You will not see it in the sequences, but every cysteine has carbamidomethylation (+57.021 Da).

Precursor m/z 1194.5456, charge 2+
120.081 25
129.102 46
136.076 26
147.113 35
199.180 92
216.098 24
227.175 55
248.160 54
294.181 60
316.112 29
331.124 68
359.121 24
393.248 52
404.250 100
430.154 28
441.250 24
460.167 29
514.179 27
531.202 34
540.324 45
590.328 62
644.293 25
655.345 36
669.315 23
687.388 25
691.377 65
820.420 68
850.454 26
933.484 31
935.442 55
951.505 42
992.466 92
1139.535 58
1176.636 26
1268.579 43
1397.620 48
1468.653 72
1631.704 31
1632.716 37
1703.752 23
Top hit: LITNDEAYAEEFGN[+0.9840]ETWGVTK
Confidence in the match: 99%
Theoretical neutral mass: 2387.0805 Da
Share of listed intensity explained: 68%
Protein match: Calreticulin (CALR, P27797)
Residues: 331-351
Taxon: Homo sapiens
Residues whose order the peaks leave open: T3-Y8, G18-V19
Peak assignments:
120.081 25 immonium F
129.102 46 y(1)-H2O
136.076 26 immonium Y
147.113 35 y(1)
199.180 92 a(2)
216.098 24 internal TN
227.175 55 b(2)
248.160 54 y(2)
294.181 60 none
316.112 29 internal DEA
331.124 68 internal TND
359.121 24 internal NDE
393.248 52 none
404.250 100 y(4)
430.154 28 internal NDEA
441.250 24 none
460.167 29 internal TNDE
514.179 27 none
531.202 34 none
540.324 45 none
590.328 62 y(5)
644.293 25 none
655.345 36 none
669.315 23 none
687.388 25 none
691.377 65 y(6)
820.420 68 y(7)
850.454 26 none
933.484 31 none
935.442 55 y(8)
951.505 42 none
992.466 92 y(9)
1139.535 58 y(10)
1176.636 26 none
1268.579 43 y(11)
1397.620 48 y(12)
1468.653 72 y(13)
1631.704 31 none
1632.716 37 none
1703.752 23 none

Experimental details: Sample source (organism): Homo sapiens. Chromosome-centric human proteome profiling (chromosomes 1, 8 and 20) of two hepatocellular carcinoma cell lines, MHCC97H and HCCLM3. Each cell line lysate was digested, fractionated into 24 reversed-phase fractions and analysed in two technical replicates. Experimental condition: run type: fraction series; strain: MHCC97H; material: cells; health: hepatocellular carcinoma; method: Q Exactive, data-dependent LC-MS/MS. The fragments were produced by HCD.